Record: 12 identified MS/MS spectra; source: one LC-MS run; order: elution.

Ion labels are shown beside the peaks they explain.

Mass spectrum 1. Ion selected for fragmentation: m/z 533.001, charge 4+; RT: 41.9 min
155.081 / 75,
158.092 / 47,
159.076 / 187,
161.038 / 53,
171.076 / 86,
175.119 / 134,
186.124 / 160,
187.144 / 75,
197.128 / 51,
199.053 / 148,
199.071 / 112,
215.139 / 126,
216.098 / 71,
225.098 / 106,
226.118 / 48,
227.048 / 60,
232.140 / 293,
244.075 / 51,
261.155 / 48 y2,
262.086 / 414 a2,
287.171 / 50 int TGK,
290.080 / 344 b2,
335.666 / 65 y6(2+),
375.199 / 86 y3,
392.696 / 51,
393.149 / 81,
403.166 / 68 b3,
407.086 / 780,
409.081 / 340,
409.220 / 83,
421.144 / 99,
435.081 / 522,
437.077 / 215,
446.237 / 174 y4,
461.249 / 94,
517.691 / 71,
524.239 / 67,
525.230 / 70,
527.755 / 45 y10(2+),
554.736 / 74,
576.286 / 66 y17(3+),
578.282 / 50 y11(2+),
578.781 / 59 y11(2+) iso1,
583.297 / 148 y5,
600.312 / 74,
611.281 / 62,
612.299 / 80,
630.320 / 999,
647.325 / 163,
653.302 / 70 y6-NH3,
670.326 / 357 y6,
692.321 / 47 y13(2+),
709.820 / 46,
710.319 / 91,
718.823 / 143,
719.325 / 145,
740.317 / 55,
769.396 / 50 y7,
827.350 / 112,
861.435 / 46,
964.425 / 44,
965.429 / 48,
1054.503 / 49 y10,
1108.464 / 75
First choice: C(cam)ELTGKGPMTGNNVSHANNK
Chance of being right: 99%
Also possible: nothing close
Modified residues: carbamidomethylation on C1
Elemental formula: C85H141N29O31S2
Calculated mass: 2127.9790 Da
Share of listed intensity explained: 25%
Species: Ruegeria pomeroyi
Precursor neutral mass: 2127.975 Da
Order taken from the database: C1-E2, T4-G7, P8-M9, G11-N13, N19-K20
Likely also present: SAGGTLGSHSSEDAYR (3+), giving b2 159.08, y1 175.12, b3 216.10, y3 409.22, y6 740.32, y7 827.35, y10 1108.46

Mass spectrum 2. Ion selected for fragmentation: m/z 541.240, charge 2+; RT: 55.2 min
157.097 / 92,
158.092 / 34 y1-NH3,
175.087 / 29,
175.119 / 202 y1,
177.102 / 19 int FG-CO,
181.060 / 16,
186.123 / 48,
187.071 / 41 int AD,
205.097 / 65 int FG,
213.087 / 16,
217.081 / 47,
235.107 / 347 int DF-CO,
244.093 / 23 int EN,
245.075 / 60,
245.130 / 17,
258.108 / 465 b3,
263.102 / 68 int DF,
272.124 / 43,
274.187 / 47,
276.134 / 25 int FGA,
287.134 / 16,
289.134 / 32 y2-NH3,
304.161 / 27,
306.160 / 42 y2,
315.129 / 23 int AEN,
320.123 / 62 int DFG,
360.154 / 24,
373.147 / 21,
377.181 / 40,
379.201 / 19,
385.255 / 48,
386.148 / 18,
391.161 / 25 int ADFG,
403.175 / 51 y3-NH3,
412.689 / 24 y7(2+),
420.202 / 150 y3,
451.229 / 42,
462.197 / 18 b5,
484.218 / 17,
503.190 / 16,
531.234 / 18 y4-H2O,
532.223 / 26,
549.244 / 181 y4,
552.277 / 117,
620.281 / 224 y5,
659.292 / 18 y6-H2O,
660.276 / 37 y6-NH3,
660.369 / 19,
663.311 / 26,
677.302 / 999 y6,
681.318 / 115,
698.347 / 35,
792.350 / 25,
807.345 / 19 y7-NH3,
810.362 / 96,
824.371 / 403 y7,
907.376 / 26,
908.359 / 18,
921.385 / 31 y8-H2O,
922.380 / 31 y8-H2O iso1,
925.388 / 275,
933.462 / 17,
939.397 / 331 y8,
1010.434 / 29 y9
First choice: AADFGAENMR
Chance of being right: 99%
Also possible: nothing close
Modified residues: none
Elemental formula: C44H68N14O16S
Calculated mass: 1080.4658 Da
Share of listed intensity explained: 73%
Species: Ruegeria pomeroyi
Precursor neutral mass: 1080.465 Da
Order taken from the database: none

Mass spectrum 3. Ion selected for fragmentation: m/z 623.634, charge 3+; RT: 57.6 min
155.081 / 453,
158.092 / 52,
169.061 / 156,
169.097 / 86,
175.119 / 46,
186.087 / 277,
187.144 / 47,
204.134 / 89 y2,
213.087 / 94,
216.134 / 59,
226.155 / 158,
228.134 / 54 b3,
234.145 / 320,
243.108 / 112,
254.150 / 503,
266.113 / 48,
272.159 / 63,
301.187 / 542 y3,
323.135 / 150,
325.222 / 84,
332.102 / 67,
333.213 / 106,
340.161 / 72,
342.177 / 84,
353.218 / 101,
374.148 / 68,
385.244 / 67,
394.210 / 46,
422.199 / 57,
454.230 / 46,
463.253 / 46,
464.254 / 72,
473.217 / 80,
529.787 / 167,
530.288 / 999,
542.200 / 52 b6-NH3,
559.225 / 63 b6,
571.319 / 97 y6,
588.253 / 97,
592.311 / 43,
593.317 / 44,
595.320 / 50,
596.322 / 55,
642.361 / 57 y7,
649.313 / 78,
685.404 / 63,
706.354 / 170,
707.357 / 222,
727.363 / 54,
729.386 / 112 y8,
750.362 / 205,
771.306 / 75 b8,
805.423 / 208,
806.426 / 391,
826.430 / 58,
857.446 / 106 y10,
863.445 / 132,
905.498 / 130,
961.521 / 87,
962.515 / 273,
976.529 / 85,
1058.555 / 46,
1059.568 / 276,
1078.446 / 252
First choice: GAVC(cam)GNPDIQGASAGNVPGK
Chance of being right: 90%
Also possible: nothing close
Modified residues: carbamidomethylation on C4
Elemental formula: C76H125N25O28S
Calculated mass: 1867.8847 Da
Share of listed intensity explained: 14%
Species: Ruegeria pomeroyi
Precursor neutral mass: 1867.880 Da
Order taken from the database: G1-V3, C4-N6, P7-D8, I9-Q10, G11-A12, G15-V17, G19-K20
Likely also present: ANPGVVNQMVSK (2+), giving b2 186.09, y2 234.15, y3 333.21, b4 340.16, y4 464.25, y5 592.31, y6 706.35, y7 805.42

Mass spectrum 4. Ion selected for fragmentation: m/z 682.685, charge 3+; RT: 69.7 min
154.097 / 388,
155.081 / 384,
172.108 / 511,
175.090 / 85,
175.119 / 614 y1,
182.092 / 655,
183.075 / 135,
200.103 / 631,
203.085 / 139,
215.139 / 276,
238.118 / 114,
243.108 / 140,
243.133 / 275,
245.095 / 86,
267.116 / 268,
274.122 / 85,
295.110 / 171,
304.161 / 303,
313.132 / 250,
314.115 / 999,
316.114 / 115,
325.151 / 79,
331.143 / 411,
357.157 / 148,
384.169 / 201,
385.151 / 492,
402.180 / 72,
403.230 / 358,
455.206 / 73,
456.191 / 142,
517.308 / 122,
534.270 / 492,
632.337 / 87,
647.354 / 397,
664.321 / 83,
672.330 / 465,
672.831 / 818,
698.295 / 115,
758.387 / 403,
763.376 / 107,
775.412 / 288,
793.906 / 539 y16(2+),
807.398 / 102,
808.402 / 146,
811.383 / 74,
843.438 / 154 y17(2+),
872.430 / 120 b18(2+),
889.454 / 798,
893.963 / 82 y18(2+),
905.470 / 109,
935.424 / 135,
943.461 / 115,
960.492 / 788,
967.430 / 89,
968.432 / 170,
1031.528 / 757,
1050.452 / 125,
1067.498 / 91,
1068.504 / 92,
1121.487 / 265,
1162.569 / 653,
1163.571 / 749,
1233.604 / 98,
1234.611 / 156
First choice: ASTTVAGATLGAMRPEQTGAR
Chance of being right: 90%
Also possible: nothing close
Modified residues: none
Elemental formula: C83H144N28O30S
Calculated mass: 2045.0324 Da
Share of listed intensity explained: 8%
Species: Ruegeria pomeroyi
Precursor neutral mass: 2045.033 Da
Order taken from the database: A1-T3, A6-T18, G19-A20
Likely also present: QAMAANQLMVER (2+), giving b2 200.10, y2 304.16, b3 331.14, b4 402.18, y3 403.23, y4 534.27, y5 647.35, y6 775.41, y7 889.45, y8 960.49, y9 1031.53, y10 1162.57, y11 1233.60

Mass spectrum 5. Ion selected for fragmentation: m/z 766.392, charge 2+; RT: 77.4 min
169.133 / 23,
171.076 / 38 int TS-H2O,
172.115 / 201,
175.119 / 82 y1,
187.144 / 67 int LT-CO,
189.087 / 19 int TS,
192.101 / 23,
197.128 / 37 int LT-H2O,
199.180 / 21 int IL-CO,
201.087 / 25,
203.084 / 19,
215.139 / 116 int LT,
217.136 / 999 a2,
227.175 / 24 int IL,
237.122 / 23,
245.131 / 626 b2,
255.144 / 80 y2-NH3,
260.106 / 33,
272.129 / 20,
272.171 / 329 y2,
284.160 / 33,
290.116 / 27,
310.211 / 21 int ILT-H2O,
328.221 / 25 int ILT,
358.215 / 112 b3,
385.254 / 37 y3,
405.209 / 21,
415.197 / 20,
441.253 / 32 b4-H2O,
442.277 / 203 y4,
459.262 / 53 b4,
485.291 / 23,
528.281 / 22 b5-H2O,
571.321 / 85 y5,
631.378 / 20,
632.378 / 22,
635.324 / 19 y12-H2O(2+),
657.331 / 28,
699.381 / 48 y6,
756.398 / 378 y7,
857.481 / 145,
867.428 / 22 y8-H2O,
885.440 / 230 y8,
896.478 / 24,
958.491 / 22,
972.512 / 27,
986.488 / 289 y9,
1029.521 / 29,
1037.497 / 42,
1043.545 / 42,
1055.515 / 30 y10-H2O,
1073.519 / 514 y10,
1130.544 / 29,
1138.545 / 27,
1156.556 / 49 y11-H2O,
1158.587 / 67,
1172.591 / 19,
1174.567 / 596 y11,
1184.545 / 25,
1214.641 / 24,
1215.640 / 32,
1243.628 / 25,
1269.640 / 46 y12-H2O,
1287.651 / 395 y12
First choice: MILTSTEGQEGLPR
Chance of being right: 99%
Also possible: nothing close
Modified residues: none
Elemental formula: C64H110N18O23S
Calculated mass: 1530.7712 Da
Share of listed intensity explained: 83%
Species: Ruegeria pomeroyi
Precursor neutral mass: 1530.769 Da
Order taken from the database: M1-I2

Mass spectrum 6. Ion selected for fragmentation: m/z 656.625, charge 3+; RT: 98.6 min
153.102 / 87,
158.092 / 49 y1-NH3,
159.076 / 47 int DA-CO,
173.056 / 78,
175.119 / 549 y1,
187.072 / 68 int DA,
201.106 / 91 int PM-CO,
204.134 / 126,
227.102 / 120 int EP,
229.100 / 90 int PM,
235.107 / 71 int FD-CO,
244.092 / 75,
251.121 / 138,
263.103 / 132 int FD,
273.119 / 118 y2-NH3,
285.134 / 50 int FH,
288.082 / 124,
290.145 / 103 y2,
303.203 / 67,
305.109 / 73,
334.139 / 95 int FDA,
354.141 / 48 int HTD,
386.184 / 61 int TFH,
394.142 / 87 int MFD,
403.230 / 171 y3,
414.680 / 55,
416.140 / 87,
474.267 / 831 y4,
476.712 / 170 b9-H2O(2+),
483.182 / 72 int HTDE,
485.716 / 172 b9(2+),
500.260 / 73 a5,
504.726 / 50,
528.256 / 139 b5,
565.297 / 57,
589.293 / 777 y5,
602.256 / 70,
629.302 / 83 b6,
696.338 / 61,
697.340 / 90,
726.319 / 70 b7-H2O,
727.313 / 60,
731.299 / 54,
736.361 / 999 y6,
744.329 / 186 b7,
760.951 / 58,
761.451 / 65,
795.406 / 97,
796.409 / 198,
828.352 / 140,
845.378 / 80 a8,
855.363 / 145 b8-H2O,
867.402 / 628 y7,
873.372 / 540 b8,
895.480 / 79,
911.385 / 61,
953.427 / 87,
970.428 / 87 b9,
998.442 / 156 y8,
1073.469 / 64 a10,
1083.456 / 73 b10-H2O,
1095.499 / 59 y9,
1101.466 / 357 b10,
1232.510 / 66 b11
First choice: AATFHTDEPMMFDAIDR
Chance of being right: 99%
Also possible: nothing close
Modified residues: none
Elemental formula: C85H126N22O28S2
Calculated mass: 1966.8553 Da
Share of listed intensity explained: 78%
Species: Ruegeria pomeroyi
Precursor neutral mass: 1966.853 Da
Order taken from the database: A1-H5

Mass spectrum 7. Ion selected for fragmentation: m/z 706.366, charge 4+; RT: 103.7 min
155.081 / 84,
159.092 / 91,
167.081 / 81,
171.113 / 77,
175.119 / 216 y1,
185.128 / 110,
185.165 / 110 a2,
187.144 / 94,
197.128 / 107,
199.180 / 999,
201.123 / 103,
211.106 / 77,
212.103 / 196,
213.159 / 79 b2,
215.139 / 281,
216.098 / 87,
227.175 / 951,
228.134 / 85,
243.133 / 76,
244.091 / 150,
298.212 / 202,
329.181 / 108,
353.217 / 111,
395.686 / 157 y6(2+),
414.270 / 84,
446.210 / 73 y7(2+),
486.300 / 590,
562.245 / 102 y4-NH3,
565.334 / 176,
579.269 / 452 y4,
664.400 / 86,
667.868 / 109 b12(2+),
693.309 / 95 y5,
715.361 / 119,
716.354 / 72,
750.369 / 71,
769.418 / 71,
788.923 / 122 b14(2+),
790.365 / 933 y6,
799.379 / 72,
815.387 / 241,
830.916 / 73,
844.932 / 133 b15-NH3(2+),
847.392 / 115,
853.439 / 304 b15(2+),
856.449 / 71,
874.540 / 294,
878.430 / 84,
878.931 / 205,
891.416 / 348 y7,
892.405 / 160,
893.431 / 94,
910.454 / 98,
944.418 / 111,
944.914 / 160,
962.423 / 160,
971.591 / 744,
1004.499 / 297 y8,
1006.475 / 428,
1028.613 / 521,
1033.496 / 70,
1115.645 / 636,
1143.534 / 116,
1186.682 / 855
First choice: VLEHDGKLTLLDQNEIITPNPC(cam)FR
Chance of being right: 90%
Also possible: nothing close
Modified residues: carbamidomethylation on C22
Elemental formula: C124H200N34O39S
Calculated mass: 2821.4433 Da
Share of listed intensity explained: 25%
Species: Ruegeria pomeroyi
Precursor neutral mass: 2821.435 Da
Order taken from the database: V1-L2, E3-D12, Q13-N14, P21-F23
Likely also present: LLASGPPLVYAAIK (2+), giving b2 227.18, b3 298.21, y5 565.33, y6 664.40, y8 874.54, y9 971.59, y10 1028.61, y11 1115.65, y12 1186.68

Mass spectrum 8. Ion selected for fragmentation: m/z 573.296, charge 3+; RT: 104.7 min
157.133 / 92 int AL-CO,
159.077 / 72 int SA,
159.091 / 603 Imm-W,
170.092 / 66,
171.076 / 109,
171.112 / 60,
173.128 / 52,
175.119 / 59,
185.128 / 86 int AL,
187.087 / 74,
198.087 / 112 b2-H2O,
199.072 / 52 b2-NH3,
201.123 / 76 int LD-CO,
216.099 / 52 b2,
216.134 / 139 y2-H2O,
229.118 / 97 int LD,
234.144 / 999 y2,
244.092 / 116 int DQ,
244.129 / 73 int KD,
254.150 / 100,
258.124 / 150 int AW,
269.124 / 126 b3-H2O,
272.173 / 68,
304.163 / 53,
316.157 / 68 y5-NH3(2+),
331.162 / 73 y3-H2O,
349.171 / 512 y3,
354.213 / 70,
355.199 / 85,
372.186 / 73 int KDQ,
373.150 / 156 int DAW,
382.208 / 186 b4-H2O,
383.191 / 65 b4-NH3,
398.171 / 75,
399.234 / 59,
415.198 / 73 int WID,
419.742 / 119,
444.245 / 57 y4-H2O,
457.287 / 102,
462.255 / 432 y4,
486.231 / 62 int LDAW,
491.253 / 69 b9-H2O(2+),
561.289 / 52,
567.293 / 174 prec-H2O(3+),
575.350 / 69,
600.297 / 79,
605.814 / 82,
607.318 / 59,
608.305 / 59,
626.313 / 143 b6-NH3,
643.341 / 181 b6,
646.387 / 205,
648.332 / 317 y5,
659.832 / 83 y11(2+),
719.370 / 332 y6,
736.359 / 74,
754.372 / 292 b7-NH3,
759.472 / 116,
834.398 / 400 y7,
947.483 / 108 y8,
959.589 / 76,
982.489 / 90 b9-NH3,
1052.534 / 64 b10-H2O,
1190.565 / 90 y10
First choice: QSALKDQLDAWIDSK
Chance of being right: 99%
Also possible: nothing close
Modified residues: none
Elemental formula: C75H120N20O26
Calculated mass: 1716.8683 Da
Share of listed intensity explained: 77%
Species: Ruegeria pomeroyi
Precursor neutral mass: 1716.866 Da
Order taken from the database: Q1-S2, A3-L4, S14-K15

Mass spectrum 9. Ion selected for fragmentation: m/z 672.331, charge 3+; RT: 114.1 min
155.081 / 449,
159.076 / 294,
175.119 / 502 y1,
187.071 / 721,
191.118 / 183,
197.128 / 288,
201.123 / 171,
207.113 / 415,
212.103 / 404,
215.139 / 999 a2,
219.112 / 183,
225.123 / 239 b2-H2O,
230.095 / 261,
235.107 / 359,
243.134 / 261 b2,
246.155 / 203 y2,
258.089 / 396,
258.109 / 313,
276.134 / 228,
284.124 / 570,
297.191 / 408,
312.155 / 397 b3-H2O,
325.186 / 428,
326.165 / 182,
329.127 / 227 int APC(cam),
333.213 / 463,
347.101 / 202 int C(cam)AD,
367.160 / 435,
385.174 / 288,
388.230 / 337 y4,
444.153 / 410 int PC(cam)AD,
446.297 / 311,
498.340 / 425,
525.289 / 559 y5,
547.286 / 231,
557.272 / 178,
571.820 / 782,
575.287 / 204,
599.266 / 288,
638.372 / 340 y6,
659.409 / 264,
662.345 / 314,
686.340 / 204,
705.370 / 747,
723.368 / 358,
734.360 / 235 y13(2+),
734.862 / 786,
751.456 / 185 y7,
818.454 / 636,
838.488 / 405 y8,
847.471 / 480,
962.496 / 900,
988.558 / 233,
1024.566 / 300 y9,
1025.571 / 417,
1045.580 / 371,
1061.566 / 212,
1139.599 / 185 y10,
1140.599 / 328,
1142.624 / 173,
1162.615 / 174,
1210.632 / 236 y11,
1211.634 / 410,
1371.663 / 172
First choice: ELSFAPC(cam)ADWSLLHAAAR
Chance of being right: 99%
Also possible: nothing close
Modified residues: carbamidomethylation on C7
Elemental formula: C90H135N25O26S
Calculated mass: 2013.9731 Da
Share of listed intensity explained: 27%
Species: Ruegeria pomeroyi
Precursor neutral mass: 2013.971 Da
Order taken from the database: E1-L2, S3-A5, P6-C7
Likely also present: SDPGGLLSQMLAR (2+), giving y6 705.37, y7 818.45, y9 988.56, y10 1045.58

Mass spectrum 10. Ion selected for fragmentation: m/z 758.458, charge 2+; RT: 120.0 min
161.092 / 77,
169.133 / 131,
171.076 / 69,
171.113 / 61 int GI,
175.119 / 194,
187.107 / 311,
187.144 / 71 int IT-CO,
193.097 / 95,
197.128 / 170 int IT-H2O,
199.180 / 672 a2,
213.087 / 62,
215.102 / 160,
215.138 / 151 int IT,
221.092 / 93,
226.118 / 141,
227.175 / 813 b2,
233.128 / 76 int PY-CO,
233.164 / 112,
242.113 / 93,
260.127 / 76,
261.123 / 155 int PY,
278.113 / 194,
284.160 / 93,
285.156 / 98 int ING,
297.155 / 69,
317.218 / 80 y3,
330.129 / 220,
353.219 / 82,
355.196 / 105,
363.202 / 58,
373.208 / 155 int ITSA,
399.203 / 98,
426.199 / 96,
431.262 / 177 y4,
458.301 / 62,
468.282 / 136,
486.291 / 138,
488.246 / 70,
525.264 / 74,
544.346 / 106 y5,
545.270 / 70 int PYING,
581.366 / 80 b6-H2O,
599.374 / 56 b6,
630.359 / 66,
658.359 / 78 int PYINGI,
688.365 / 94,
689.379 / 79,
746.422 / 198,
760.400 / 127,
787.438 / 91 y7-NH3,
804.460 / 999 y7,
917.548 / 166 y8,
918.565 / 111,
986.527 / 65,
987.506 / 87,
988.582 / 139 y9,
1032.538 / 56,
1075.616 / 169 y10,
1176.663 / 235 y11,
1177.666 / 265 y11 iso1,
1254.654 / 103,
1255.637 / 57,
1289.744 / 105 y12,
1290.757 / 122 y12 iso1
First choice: ILITSAIPYINGIK
Chance of being right: 99%
Also possible: nothing close
Modified residues: none
Elemental formula: C72H122N16O19
Calculated mass: 1514.9072 Da
Share of listed intensity explained: 56%
Species: Ruegeria pomeroyi
Precursor neutral mass: 1514.901 Da
Order taken from the database: P8-Y9, G12-K14

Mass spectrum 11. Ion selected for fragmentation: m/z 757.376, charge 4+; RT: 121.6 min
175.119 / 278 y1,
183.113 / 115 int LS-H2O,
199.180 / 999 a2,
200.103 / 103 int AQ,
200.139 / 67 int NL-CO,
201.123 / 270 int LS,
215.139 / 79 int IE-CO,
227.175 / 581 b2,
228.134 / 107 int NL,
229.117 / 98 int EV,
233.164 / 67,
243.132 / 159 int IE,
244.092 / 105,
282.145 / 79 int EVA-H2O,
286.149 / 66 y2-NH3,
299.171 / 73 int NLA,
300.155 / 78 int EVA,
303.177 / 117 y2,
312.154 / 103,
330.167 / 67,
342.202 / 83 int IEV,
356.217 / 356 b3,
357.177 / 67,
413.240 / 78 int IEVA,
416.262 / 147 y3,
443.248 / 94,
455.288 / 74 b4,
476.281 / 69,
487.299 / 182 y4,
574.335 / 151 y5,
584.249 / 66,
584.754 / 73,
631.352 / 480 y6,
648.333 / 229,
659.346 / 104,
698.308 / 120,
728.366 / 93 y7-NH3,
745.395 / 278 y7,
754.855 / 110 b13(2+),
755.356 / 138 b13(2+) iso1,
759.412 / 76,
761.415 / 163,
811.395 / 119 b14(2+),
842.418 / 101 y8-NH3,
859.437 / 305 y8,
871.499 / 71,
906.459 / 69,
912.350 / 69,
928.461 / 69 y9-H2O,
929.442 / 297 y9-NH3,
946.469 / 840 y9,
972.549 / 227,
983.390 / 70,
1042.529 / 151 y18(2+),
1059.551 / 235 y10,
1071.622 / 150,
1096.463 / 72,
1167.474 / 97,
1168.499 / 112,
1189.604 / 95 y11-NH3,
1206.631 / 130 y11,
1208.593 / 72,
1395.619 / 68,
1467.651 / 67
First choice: IIEVAAGEC(cam)HQWNLAQFLSNNGSALQR
Chance of being right: 99%
Also possible: nothing close
Modified residues: carbamidomethylation on C9
Elemental formula: C131H204N40O41S
Calculated mass: 3025.4828 Da
Share of listed intensity explained: 75%
Species: Ruegeria pomeroyi
Precursor neutral mass: 3025.475 Da
Order taken from the database: A5-C9, H10-N13, A15-Q16

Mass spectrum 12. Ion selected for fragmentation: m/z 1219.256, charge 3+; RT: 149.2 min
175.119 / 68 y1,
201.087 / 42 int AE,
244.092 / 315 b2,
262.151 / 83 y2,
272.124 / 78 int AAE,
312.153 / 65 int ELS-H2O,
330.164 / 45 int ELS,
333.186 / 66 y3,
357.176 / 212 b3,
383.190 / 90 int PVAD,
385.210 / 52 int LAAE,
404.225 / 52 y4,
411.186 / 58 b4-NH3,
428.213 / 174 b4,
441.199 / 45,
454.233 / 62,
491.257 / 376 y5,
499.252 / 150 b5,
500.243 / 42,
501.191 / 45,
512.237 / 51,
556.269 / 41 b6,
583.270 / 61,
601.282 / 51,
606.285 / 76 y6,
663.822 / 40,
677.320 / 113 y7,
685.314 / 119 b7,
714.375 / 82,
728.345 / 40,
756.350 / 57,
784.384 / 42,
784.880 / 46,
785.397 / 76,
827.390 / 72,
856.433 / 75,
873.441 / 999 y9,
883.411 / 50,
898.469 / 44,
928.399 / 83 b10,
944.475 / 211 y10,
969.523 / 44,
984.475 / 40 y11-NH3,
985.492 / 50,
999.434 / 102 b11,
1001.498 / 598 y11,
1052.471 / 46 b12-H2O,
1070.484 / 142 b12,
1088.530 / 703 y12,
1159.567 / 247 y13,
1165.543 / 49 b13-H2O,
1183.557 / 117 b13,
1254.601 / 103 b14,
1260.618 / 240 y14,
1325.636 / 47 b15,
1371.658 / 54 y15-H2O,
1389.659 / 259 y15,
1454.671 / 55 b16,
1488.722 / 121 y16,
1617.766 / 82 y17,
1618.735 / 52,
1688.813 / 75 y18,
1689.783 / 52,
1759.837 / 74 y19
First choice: DQLAAGEGDAAALAAELSEIAAEVETASGAPVADSAASR
Chance of being right: 99%
Also possible: nothing close
Modified residues: none
Elemental formula: C151H247N43O62
Calculated mass: 3654.7497 Da
Share of listed intensity explained: 85%
Species: Ruegeria pomeroyi
Precursor neutral mass: 3654.746 Da
Order taken from the database: D1-Q2, G8-A10, L17-I20, P31-V32

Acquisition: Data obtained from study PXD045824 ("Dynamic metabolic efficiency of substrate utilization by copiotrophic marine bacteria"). Organisms in this study: Alteromonas macleodii and Ruegeria pomeroyi DSS-3. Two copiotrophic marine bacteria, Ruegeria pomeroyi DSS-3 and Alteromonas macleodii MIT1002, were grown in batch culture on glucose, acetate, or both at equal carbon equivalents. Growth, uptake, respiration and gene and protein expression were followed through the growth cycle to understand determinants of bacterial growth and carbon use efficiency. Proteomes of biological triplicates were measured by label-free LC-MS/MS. Recorded for this sample: strain: DSS-3; material: cells; medium: acetate. Proteins were cut into peptides with trypsin. Which instrument? Orbitrap Fusion.